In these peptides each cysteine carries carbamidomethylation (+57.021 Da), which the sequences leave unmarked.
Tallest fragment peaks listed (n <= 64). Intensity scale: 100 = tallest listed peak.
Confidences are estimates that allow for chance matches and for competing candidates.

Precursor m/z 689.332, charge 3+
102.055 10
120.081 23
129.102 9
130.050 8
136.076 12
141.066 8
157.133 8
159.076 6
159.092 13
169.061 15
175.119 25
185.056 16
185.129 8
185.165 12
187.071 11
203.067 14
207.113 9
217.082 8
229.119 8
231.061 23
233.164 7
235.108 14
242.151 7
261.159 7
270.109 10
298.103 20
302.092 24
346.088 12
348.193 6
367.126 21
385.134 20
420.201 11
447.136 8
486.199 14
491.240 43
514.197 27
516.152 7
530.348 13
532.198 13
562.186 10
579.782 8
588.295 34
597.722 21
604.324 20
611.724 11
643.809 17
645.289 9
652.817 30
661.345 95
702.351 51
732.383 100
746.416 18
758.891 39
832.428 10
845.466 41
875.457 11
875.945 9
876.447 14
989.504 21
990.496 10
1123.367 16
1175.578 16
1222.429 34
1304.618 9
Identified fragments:
175.119	y1 +R
530.348	y5
746.416	y7 +SE
875.457	y8 +E
989.504	y9 +N
1175.578	y10 +W
588.295	y10(2+)
1304.618	y11 +E
652.817	y11(2+)
702.351	y12(2+) +V
758.891	y13(2+) +I
832.428	y14(2+) +F
875.945	y15(2+) +S
187.071	b2 +EG
579.782	y10-NH3(2+)
643.809	y11-H2O(2+)
169.061	b2-H2O
298.103	b3-H2O
385.134	b4-H2O
532.198	b5-H2O
645.289	b6-H2O
102.055	a1
159.076	a2
348.193	internal SFI
120.081	Imm-F
159.092	Imm-W
876.447	y15(2+) 13C
Match: EGESFIVEWNESEGAVKR (prob. 0.99)
PTMs: none; Calculated monoisotopic mass: 2064.9752 Da; Explained intensity: 40%; Cleavages seen: 12 of 17; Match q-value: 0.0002; Observed mass: 2064.974 Da; Residues whose order the peaks leave open: E1-G2, S12-E13, G14-K17

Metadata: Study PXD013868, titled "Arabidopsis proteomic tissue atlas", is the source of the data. Sample origin: Arabidopsis thaliana. Proteolytic enzyme: trypsin. Tandem mass spectra were obtained on Q Exactive HF by means of HCD fragmentation.